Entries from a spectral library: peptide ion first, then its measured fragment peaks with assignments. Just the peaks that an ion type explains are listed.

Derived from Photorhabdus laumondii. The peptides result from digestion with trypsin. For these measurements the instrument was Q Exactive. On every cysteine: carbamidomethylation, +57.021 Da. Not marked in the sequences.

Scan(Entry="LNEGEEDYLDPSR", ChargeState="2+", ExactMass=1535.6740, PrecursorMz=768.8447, ions=[
    (1423.597,4,"y12"),
    (1309.557,25,"y11"),
    (1291.551,6,"y11-H2O"),
    (1180.513,40,"y10"),
    (1162.499,3,"y10-H2O"),
    (1123.492,11,"y9"),
    (1105.471,2,"y9-H2O"),
    (994.448,30,"y8"),
    (976.440,4,"y8-H2O"),
    (950.377,1,"b8"),
    (933.347,3,"b8-NH3"),
    (865.406,25,"y7"),
    (787.312,1,"b7"),
    (760.336,2,"parent-NH3(2+)"),
    (750.379,24,"y6"),
    (587.316,17,"y5"),
    (543.246,2,"b5"),
    (526.217,2,"b5-NH3"),
    (474.231,24,"y4"),
    (445.157,1,"internal-EGEE"),
    (430.157,3,"internal-NEGE"),
    (414.200,2,"b4"),
    (397.172,7,"b4-NH3"),
    (359.204,100,"y3"),
    (357.177,9,"b3"),
    (342.177,4,"y3-NH3"),
    (341.192,2,"y3-H2O"),
    (340.151,6,"b3-NH3"),
    (316.115,4,"internal-EGE"),
    (301.114,4,"internal-NEG"),
    (298.104,4,"internal-EGE-H2O"),
    (283.104,1,"internal-NEG-H2O"),
    (262.151,1,"y2"),
    (244.093,13,"internal-NE"),
    (228.135,36,"b2"),
    (226.082,4,"internal-NE-H2O"),
    (216.098,5,"internal-NE-CO"),
    (211.108,13,"b2-NH3"),
    (200.140,7,"a2"),
    (187.072,3,"internal-EG"),
    (175.119,8,"y1"),
    (169.061,1,"internal-EG-H2O")
])
Estimated probability: 0.99

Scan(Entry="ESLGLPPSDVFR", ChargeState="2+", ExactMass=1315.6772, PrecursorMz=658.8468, ions=[
    (1100.611,1,"y10"),
    (987.527,10,"y9"),
    (930.506,3,"y8"),
    (817.421,100,"y7"),
    (800.399,4,"y7-NH3"),
    (799.413,2,"y7-H2O"),
    (720.367,9,"y6"),
    (623.315,1,"y5"),
    (500.272,3,"b5"),
    (482.261,2,"b5-H2O"),
    (472.277,8,"a5"),
    (421.256,5,"y3"),
    (409.214,28,"y7(2+)"),
    (387.188,9,"b4"),
    (369.177,14,"b4-H2O"),
    (360.687,3,"y6(2+)"),
    (330.166,2,"b3"),
    (312.156,11,"b3-H2O"),
    (284.197,1,"internal-LGL"),
    (258.144,3,"internal-SLG"),
    (217.082,4,"b2"),
    (201.123,1,"internal-SL"),
    (199.072,5,"b2-H2O"),
    (189.087,1,"a2"),
    (175.119,4,"y1"),
    (173.129,1,"internal-SL-CO"),
    (171.113,4,"internal-LG"),
    (143.118,3,"internal-LG-CO"),
    (120.081,7,"immonium F"),
    (102.055,4,"a1")
])
Estimated probability: 0.99

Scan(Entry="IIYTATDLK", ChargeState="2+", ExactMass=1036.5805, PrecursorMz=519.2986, ions=[
    (924.505,7,"y8"),
    (811.420,48,"y7"),
    (793.407,5,"y7-H2O"),
    (648.359,14,"y6"),
    (547.310,9,"y5"),
    (476.273,6,"y4"),
    (437.203,1,"internal-YTAT"),
    (389.166,4,"internal-TATD"),
    (375.224,5,"y3"),
    (288.119,2,"internal-ATD"),
    (265.119,4,"internal-YT"),
    (260.197,12,"y2"),
    (247.108,2,"internal-YT-H2O"),
    (237.123,3,"internal-YT-CO"),
    (227.176,21,"b2"),
    (199.181,75,"a2"),
    (173.093,2,"internal-TA"),
    (147.113,5,"y1"),
    (136.076,12,"immonium Y"),
    (130.087,1,"y1-NH3"),
    (129.103,4,"y1-H2O"),
    (86.097,100,"immonium L/I"),
    (84.081,2,"immonium K-NH3")
])
Estimated probability: 0.99

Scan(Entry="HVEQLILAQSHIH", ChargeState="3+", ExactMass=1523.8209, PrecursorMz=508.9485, ions=[
    (918.515,5,"y8"),
    (833.489,6,"b7"),
    (805.431,40,"y7"),
    (788.410,2,"y7-NH3"),
    (787.422,3,"y7-H2O"),
    (720.404,41,"b6"),
    (692.342,37,"y6"),
    (621.313,13,"y5"),
    (607.320,100,"b5"),
    (604.284,10,"y5-NH3"),
    (603.299,5,"y5-H2O"),
    (590.298,3,"b5-NH3"),
    (589.308,3,"b5-H2O"),
    (579.326,14,"a5"),
    (494.236,63,"b4"),
    (493.252,18,"y4"),
    (466.240,7,"a4"),
    (424.194,10,"internal-AQSH"),
    (417.248,3,"b7(2+)"),
    (406.225,7,"y3"),
    (403.220,6,"y7(2+)"),
    (371.192,3,"internal-EQL"),
    (366.178,7,"b3"),
    (360.705,6,"b6(2+)"),
    (357.178,3,"internal-VEQ"),
    (353.153,4,"internal-QSH"),
    (348.166,4,"b3-H2O"),
    (346.675,5,"y6(2+)"),
    (338.182,10,"a3"),
    (311.161,3,"y5(2+)"),
    (304.164,8,"b5(2+)"),
    (302.647,5,"y5-NH3(2+)"),
    (269.161,9,"y2"),
    (251.151,6,"y2-H2O"),
    (247.622,7,"b4(2+)"),
    (237.135,19,"b2"),
    (225.098,6,"internal-SH"),
    (209.140,11,"a2"),
    (200.104,3,"internal-AQ"),
    (185.129,3,"internal-LA"),
    (157.134,5,"internal-LA-CO"),
    (156.077,14,"y1"),
    (110.072,26,"immonium H")
])
Estimated probability: 0.99

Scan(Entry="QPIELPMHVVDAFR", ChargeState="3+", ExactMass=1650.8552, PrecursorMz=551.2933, ions=[
    (1071.540,23,"y9"),
    (974.486,14,"y8"),
    (928.472,6,"b8-H2O"),
    (843.448,42,"y7"),
    (791.412,68,"b7-H2O"),
    (713.877,7,"y12(2+)"),
    (706.388,84,"y6"),
    (660.373,5,"b6-H2O"),
    (657.338,8,"y11(2+)"),
    (648.332,17,"y11-H2O(2+)"),
    (621.320,6,"b11-H2O(2+)"),
    (607.320,100,"y5"),
    (592.816,26,"y10(2+)"),
    (564.316,8,"b5-H2O isotope"),
    (563.319,22,"b5-H2O"),
    (545.623,34,"parent-H2O(3+) isotope"),
    (545.290,29,"parent-H2O(3+)"),
    (536.274,81,"y9(2+)"),
    (514.272,8,"b9-H2O(2+)"),
    (508.252,31,"y4"),
    (487.748,13,"y8(2+)"),
    (464.740,35,"b8-H2O(2+)"),
    (451.225,15,"internal-HVVD"),
    (450.235,8,"b4-H2O"),
    (422.227,75,"y7(2+)"),
    (393.224,53,"y3"),
    (366.159,16,"internal-PMH"),
    (305.160,5,"y2-NH3"),
    (243.134,42,"internal-IE"),
    (237.135,12,"internal-HV"),
    (219.113,6,"internal-AF"),
    (215.139,22,"internal-IE-CO"),
    (211.144,6,"internal-PI"),
    (209.139,9,"internal-HV-CO"),
    (209.092,42,"b2-NH3"),
    (208.108,21,"b2-H2O"),
    (191.118,5,"internal-AF-CO"),
    (183.149,8,"internal-PI-CO"),
    (175.119,18,"y1"),
    (158.093,5,"y1-NH3"),
    (120.081,7,"immonium F")
])
Estimated probability: 0.99